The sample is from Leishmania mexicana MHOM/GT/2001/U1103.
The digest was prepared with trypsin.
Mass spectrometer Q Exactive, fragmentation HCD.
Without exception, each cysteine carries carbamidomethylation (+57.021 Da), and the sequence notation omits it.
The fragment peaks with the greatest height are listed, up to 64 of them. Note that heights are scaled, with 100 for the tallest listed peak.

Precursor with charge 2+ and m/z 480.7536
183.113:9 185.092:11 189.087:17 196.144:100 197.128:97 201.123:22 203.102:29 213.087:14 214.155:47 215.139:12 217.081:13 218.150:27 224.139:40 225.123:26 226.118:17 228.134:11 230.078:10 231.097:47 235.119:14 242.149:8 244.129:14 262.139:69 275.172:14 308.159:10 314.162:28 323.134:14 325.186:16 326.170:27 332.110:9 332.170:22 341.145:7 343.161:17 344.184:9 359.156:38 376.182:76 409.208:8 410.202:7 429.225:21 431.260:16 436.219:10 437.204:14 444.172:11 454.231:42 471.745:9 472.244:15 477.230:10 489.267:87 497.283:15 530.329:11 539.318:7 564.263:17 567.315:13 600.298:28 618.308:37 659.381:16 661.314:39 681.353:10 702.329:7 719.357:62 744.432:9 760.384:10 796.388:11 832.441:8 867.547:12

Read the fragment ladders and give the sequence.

Precursor record: m/z 480.7536 | charge 2+ | neutral mass 959.493 Da.

In the y series, reading runs from the C-terminus and begins at water plus a proton (19.018):
y2 262.139: +243.121 = perhaps D + K, or R + S (order unknown)
y3 376.182: +114.043 = N
y4 489.267: +113.085 = L/I
y5 618.308: +129.041 = E
y6 719.357: +101.049 = T
y7 832.441: +113.084 = L/I
Remaining mass between the last y ion and MH+: 128.06 = Q

b series (read from the N-terminus; start 1.007, a proton):
b2 242.149: +241.142 = perhaps L/I + Q (order unknown)
b4 472.244: +230.095 = perhaps E + T, or M + V (order unknown)

These singly charged ions give only part of the sequence: QLTELN[243.121]. Any L could be I.

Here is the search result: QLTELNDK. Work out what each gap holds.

The gap of 243.121 is DK, calculated 243.122.
Calculated mass 959.492 Da; observed 959.493 Da.

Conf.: confident
Fragment annotation: 197.128 int LT-H2O, 489.267 y4, 376.182 y3, 262.139 y2, 719.357 y6, 214.155 a2, 231.097 int TE, 454.231 b4-H2O, 224.139 b2-H2O, 359.156 y3-NH3, 618.308 y5, 203.102 int TE-CO, 600.298 y5-H2O, 326.170 b3-NH3, 225.123 b2-NH3, 343.161 int LND, 325.186 b3-H2O, 472.244 b4, 244.129 y2-H2O, 213.087 int TE-H2O, 567.315 b5-H2O, 215.139 int LT, 796.388 b7-H2O, 228.134 int LN, 681.353 b6-H2O, 230.078 int ND, 471.745 precursor-H2O^2, 344.184 int LTE, 242.149 b2, 832.441 y7, 702.329 y6-NH3